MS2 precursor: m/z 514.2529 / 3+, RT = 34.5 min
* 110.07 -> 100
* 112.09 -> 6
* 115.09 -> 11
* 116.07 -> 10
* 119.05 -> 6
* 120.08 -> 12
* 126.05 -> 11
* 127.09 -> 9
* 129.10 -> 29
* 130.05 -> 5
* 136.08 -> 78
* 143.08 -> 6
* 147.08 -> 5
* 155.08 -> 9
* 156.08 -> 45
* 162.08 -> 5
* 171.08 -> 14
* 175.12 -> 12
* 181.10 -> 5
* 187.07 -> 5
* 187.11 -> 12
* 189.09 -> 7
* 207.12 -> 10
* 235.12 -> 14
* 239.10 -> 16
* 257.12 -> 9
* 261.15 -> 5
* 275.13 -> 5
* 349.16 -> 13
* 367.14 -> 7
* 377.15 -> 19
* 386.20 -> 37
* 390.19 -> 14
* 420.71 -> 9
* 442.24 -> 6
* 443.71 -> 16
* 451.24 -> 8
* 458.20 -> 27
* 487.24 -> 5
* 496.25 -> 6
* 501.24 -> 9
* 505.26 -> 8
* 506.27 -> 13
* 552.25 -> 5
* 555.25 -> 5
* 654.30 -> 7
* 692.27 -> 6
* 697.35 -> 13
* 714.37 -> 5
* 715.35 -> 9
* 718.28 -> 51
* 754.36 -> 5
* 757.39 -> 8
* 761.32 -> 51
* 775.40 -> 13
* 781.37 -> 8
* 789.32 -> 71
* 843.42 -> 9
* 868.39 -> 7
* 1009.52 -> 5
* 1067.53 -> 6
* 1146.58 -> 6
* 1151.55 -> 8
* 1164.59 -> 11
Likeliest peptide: [Gln->pyro-Glu]-QQHPPTHTLQPHH
Estimated confidence: probable, 90%
Modifications: cyclisation to pyroglutamate on the N-terminus
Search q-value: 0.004
Precursor neutral mass: 1539.737 Da
Assigned peaks: 110.07 -> H immonium, 156.08 -> y1, 275.13 -> y2-H2O, 349.16 -> a3, 377.15 -> b3, 390.19 -> y3, 654.30 -> b6-H2O, 714.37 -> y6-H2O, 715.35 -> y12 2+, 1067.53 -> y9, 1146.58 -> y10-H2O, 1151.55 -> b10, 1164.59 -> y10

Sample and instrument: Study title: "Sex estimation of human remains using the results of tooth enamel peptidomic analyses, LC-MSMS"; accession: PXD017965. Species of origin: Homo sapiens. Experimental condition: material: tooth enamel (archaeological remains). These are peptides measured without any protease digest. Spectra were acquired on Q Exactive.